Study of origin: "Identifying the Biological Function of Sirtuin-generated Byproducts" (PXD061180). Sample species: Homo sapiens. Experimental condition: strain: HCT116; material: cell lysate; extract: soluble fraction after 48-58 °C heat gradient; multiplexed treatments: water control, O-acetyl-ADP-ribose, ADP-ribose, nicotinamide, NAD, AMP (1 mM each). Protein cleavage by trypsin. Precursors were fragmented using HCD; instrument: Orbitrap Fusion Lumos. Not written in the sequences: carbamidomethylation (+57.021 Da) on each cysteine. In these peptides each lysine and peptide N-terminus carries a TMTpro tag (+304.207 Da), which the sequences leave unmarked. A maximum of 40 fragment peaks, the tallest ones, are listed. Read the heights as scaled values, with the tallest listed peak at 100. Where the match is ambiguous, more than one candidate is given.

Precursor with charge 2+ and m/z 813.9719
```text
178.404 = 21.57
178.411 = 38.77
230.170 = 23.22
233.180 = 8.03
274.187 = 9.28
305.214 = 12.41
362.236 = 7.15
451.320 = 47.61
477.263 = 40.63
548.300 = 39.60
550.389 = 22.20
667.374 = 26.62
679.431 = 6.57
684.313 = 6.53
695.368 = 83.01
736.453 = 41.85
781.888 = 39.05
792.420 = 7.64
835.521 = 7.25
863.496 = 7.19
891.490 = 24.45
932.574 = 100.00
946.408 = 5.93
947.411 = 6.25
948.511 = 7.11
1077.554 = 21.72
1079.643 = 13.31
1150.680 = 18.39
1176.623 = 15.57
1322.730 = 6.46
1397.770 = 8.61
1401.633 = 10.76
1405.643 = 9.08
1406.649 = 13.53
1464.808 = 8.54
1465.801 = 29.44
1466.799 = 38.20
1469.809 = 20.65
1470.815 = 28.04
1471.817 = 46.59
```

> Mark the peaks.
451.320 (y1 +K) | 550.389 (y2 +V) | 679.431 (y3 +E) | 736.453 (y4 +G) | 835.521 (y5 +V) | 932.574 (y6 +P) | 1079.643 (y7 +F) | 1150.680 (y8 +A) | 362.236 (b1 +G) | 477.263 (b2 +D) | 548.300 (b3 +A) | 695.368 (b4 +F) | 792.420 (b5 +P) | 891.490 (b6 +V) | 948.511 (b7 +G) | 1077.554 (b8 +E) | 1176.623 (b9 +V) | 667.374 (a4) | 863.496 (a6) | 305.214 (whole tag)

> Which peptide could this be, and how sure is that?
GDAFPVGEVK [99%]

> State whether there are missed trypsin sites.
Count: 0.

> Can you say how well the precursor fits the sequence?
m/z (calc) = 813.9710; error = +1.1 ppm.

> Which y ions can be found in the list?
y1, y2, y3, y4, y5, y6, y7 and y8.

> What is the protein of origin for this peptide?
DNA topoisomerase 3-beta-1 (TOP3B, O95985), residues 473 to 482.